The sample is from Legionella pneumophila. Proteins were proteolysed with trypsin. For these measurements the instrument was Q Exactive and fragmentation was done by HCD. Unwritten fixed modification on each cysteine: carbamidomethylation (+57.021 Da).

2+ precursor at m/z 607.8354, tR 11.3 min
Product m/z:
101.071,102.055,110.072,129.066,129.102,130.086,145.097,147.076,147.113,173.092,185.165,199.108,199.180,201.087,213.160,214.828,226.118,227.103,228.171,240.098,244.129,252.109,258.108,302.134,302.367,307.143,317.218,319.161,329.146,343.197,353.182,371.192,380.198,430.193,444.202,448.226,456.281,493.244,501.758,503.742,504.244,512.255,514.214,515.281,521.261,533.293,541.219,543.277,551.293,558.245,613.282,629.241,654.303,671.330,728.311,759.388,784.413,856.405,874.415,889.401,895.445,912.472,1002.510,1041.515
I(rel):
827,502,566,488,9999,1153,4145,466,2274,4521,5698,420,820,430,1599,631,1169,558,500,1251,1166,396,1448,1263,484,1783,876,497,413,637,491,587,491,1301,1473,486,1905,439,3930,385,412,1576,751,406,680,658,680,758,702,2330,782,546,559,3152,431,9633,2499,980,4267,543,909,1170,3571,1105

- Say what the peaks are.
  147.113: y1 +K | 317.218: y3 +AV | 533.293: y5 +TD | 759.388: y7 +PQ(+0.98) | 380.198: y7^2+ | 874.415: y8 +D | 1002.510: y9 +K | 501.758: y9^2+ | 551.293: y10^2+ +V | 213.160: b2 +LV | 456.281: b4 +KD | 129.102: y1-18 | 130.086: y1-17 | 228.171: y2-18 | 515.281: y5-18 | 371.192: y7-18^2+ | 856.405: y8-18 | 493.244: y9-17^2+ | 185.165: a2 | 199.108: internal PQ(+0.98)-28 | 227.103: internal PQ(+0.98) | 244.129: internal KD | 343.197: internal VKD | 514.214: internal PQ(+0.98)TDA | 613.282: internal PQ(+0.98)TDAV

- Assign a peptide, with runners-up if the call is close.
  LVKDPQ(+0.98)TDAVK
Probability correct: 98%